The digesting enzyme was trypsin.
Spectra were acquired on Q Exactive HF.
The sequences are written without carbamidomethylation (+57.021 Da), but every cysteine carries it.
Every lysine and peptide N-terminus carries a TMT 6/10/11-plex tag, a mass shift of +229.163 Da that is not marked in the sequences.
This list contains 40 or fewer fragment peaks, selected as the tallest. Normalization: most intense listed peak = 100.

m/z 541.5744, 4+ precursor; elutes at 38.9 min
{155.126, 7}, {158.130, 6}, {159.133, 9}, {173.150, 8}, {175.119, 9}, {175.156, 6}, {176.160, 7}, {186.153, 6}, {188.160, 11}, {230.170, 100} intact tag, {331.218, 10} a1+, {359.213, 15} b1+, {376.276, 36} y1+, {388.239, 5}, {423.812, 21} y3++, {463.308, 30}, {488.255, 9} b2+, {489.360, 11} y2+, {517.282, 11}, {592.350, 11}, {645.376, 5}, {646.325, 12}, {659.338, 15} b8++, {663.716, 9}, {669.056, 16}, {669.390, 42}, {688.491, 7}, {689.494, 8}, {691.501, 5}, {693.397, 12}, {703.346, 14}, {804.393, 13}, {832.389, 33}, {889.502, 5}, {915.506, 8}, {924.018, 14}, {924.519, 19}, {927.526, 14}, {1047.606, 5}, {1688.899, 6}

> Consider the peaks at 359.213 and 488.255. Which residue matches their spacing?
The spacing comes out at 129.042. That corresponds to glutamate (E), residue mass 129.043.

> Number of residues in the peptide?
11 residues in total.

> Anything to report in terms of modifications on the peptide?
No, there is none to report.

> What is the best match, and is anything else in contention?
- EENKGGEDKLK (confidence 0.99)

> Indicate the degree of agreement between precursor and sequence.
From the calculated m/z, 541.5752, an error of -1.5 ppm follows.

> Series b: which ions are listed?
b1, b2 and b8.